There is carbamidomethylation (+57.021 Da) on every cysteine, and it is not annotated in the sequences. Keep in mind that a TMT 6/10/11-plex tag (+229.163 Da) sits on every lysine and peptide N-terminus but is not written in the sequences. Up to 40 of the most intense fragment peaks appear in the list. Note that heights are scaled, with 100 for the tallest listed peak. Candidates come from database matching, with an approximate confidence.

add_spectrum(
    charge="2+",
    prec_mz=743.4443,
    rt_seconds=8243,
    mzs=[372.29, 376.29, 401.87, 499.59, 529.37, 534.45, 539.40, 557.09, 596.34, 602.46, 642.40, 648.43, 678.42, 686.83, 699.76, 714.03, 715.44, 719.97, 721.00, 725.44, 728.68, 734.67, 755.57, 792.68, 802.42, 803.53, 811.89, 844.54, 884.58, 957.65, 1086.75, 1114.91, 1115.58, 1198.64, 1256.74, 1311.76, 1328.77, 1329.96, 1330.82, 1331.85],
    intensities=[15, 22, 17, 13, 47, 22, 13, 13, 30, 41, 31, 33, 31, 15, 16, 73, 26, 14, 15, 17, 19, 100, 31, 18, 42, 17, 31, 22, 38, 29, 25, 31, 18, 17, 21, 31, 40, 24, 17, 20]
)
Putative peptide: GLELLENSLLR - 99%
Modified residues: only the fixed ones; Elemental formula: C63[13C]4H117N16[15N]O20; Theoretical neutral mass: 1484.8765 Da; Precursor mass error: -1.7 ppm; Matched intensity: 39%; Organism: Homo sapiens; Precursor neutral mass: 1484.874 Da
Identified fragments: a2 (372.29), b3 (529.37), y5 (602.46), b4 (642.40), parent-H2O^2+ (734.67), b5 (755.57), y7 (844.54), b6 (884.58), y8 (957.65), y9 (1086.75), b9 (1198.64), b10 (1311.76)

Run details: Sample origin: Homo sapiens. Digest: trypsin. MS/MS on Orbitrap Fusion Lumos, fragmentation by CID. Low-resolution MS/MS; allow 0.5 m/z on fragment masses.